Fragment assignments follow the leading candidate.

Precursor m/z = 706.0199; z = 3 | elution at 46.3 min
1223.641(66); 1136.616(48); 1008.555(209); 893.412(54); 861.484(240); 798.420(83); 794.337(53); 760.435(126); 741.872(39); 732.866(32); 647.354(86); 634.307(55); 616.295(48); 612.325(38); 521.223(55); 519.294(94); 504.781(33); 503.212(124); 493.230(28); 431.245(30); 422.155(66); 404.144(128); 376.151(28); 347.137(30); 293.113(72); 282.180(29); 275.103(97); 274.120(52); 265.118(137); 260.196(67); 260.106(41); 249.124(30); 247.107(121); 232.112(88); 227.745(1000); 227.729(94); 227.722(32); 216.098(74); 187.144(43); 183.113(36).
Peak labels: 861.48 -> y7, 1008.56 -> y8, 265.12 -> a2, 404.14 -> b3-H2O, 760.44 -> y6, 503.21 -> b4-H2O, 275.10 -> b2-H2O, 519.29 -> y4, 232.11 -> internal C(cam)V-CO, 647.35 -> y5, 798.42 -> y13^2, 216.10 -> internal SQ, 293.11 -> b2, 260.20 -> y2, 1223.64 -> y10, 422.16 -> b3, 521.22 -> b4, 634.31 -> b5, 893.41 -> b7, 794.34 -> b6, 274.12 -> internal LC(cam), 1136.62 -> y9, 616.30 -> b5-H2O, 260.11 -> internal C(cam)V, 741.87 -> y12^2, 612.33 -> y10^2, 504.78 -> y8^2, 732.87 -> y12-H2O^2, 249.12 -> internal FT, 347.14 -> internal C(cam)VS, 431.25 -> y7^2, 493.23 -> a4
Candidate: EYEVLC(cam)VSQFTLQC(cam)VLK (secure)
Precursor mass error: -0.1 ppm; Matched intensity: 64%; Bonds covered: 13 of 16; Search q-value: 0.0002; Residues the ladder does not order: E1-Y2, C14-V15, L16-K17

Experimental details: Enzyme used for proteolysis: trypsin. The peptide ions were fragmented by HCD.